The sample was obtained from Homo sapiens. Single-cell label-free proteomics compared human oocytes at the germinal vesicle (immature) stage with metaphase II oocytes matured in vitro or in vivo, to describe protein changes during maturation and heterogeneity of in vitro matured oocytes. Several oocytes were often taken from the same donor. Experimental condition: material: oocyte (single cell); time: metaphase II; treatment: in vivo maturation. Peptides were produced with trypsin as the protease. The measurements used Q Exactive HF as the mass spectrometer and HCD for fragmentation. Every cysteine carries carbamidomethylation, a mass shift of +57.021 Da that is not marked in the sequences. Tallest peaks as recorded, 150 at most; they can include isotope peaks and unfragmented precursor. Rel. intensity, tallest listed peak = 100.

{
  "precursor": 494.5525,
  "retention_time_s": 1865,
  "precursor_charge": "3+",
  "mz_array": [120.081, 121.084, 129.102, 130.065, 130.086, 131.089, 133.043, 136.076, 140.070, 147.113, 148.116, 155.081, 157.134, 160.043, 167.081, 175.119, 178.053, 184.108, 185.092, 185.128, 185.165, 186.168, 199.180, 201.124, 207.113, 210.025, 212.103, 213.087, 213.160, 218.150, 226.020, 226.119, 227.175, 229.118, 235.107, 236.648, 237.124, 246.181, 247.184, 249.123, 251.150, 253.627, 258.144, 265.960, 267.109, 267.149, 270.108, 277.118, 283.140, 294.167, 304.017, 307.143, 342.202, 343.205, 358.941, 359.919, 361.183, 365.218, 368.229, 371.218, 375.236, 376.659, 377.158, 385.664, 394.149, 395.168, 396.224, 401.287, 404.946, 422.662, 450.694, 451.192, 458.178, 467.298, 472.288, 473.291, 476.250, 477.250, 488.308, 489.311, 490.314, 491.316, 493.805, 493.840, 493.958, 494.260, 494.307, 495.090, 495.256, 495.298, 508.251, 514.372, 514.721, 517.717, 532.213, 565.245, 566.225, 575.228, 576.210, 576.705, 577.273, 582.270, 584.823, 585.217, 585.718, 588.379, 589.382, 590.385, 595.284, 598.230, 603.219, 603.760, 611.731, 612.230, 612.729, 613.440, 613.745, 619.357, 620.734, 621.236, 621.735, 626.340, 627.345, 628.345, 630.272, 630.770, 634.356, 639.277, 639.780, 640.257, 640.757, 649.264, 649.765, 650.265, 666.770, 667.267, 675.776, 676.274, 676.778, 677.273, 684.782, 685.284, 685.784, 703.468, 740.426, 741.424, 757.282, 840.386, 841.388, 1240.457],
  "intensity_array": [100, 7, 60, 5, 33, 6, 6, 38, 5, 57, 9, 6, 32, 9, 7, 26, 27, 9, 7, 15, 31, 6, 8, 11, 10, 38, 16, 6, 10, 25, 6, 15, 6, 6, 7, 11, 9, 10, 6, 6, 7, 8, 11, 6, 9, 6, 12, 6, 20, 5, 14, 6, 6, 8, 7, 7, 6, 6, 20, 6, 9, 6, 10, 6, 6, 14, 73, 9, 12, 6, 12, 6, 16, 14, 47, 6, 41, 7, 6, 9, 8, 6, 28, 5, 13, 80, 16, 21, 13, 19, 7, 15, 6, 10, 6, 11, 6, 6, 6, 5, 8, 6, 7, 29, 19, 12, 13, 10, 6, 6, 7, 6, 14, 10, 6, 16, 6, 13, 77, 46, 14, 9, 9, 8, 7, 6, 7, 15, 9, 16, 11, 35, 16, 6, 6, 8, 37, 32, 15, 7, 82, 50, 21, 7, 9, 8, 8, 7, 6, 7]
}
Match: IAAYLQSDQFCK, carrying a calcium ion in place of two protons (+37.947 Da) at an undetermined site
Estimated confidence: 0.90
Source protein: Glutathione S-transferase Mu 3 (GSTM3, P21266); Organism: Homo sapiens; Observed mass: 1480.636 Da
Annotated peaks:
mz,ion
120.081,imm. F
121.084,imm. F isotope
129.102,y1-H2O
130.086,y1-NH3
131.089,y1-NH3 isotope
133.043,imm. C(cam)
136.076,imm. Y
147.113,y1
148.116,y1 isotope
157.134,a2
185.128,b2
307.143,y2
476.250,int. AYLQ
477.250,int. AYLQ isotope
532.213,y8++
565.245,y4-NH3
582.270,y4
613.745,y9++
640.257,y10-H2O++
640.757,y10-H2O++ isotope
649.264,y10++
649.765,y10++ isotope
650.265,y10++ 2nd isotope
675.776,y11-H2O++
676.274,y11-H2O++ isotope
676.778,y11-H2O++ 2nd isotope
677.273,y11-H2O++ 3rd isotope
684.782,y11++
685.284,y11++ isotope
685.784,y11++ 2nd isotope